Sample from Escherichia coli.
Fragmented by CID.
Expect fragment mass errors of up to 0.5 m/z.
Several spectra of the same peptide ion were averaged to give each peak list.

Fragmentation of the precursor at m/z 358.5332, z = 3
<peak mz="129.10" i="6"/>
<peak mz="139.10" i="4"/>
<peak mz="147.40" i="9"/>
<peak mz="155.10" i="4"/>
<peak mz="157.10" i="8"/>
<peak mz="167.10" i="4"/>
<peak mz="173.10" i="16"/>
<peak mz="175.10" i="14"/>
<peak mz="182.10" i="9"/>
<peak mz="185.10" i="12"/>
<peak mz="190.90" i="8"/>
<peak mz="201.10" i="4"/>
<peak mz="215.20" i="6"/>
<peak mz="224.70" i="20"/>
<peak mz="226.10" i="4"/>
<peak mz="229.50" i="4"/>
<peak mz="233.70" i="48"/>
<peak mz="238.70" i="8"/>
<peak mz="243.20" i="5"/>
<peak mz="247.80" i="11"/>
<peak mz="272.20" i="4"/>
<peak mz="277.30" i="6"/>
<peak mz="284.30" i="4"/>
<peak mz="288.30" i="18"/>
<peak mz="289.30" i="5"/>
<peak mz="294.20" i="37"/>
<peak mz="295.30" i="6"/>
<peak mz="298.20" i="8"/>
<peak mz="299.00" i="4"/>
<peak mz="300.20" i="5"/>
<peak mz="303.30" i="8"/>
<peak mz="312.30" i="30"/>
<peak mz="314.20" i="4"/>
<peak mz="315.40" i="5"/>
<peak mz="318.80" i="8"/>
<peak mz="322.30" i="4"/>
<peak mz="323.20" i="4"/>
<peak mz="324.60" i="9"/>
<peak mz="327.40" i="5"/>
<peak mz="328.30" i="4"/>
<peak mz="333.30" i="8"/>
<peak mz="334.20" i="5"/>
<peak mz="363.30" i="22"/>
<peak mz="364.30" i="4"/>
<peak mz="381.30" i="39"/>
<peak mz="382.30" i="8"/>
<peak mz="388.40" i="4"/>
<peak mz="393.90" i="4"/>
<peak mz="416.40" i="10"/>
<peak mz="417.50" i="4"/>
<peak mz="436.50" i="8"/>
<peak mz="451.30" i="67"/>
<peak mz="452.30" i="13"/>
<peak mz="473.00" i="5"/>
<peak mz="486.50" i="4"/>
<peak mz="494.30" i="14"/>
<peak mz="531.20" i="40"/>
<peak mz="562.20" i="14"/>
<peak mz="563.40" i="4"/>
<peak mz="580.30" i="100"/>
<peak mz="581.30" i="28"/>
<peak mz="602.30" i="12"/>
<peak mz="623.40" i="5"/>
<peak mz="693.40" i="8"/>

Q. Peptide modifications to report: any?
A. The answer is no.

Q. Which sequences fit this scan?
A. RHSIEYLR, probability 99%

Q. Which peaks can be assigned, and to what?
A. a1 129.10; y1-H2O 157.10; y1 175.10; b4-H2O 2+ 238.70; b4 2+ 247.80; y2 288.30; b2 294.20; b5 2+ 312.30; b3-H2O 363.30; b3-H2O isotope 364.30; b3 381.30; b3 isotope 382.30; b6 2+ 393.90; y3 451.30; y3 isotope 452.30; b4 494.30; y4 580.30; y4 isotope 581.30; b5 623.40; y5 693.40

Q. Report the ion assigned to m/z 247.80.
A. The signal at m/z 247.80 is annotated b4 2+: the first 4 residues (RHSI), charge 2+.

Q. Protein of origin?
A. Asparagine--tRNA ligase (asnS, P0A8M0), residues 115 to 122.

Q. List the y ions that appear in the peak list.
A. y1, y2, y3, y4 and y5.